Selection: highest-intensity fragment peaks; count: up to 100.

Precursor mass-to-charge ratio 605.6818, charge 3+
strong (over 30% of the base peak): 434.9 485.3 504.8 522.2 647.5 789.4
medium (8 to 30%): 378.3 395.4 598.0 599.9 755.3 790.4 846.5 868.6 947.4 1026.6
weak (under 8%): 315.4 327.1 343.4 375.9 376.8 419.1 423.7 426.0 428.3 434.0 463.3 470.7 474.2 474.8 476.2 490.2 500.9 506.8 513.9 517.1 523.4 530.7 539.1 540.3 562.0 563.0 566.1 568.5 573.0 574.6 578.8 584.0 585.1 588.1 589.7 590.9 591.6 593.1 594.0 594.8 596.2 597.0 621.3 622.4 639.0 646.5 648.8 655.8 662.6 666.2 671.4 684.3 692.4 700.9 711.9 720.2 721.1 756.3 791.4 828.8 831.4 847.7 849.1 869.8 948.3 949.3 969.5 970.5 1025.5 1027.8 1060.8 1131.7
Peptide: (tmt)-LQNVAITGPAVPYSR
Estimated confidence: 99%
Formula: C79[13C]4H136N21[15N]O23
Mass error: -1.0 ppm
Cleavages seen: 7 of 14
From protein: E3 ubiquitin-protein ligase NEDD4 (Nedd4, P46935)
Residues: 493-507
Taxon: Mus musculus
Annotated peaks: 522.2 y4; 621.3 y5 +V; 789.4 y7 +PA; 395.4 y7²⁺; 846.5 y8 +G; 423.7 y8²⁺; 947.4 y9 +T; 474.2 y9²⁺; 530.7 y10²⁺ +I; 684.3 b4; 755.3 b5 +A; 378.3 b5²⁺; 868.6 b6 +I; 434.9 b6²⁺; 969.5 b7 +T; 485.3 b7²⁺; 1026.6 b8 +G; 513.9 b8²⁺; 598.0 b10²⁺ +PA; 647.5 b11²⁺ +V; 504.8 b8-H2O²⁺; 599.9 prec-H2O³⁺; 523.4 y4+i; 622.4 y5+i; 756.3 b5+i; 790.4 y7+i; 948.3 y9+i; 970.5 b7+i

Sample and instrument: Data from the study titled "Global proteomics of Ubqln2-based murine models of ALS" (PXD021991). The study's record names Homo sapiens and Mus musculus. Recorded for this sample: material: hippocampus; tmt channels: Ubqln2 knockout and wild type littermates mixed; method: TMT10-plex SPS-MS3, Orbitrap Fusion; fraction: 2. Enzyme: trypsin. Fragmentation type: CID. The fragment scans are low resolution (about ±0.5 m/z).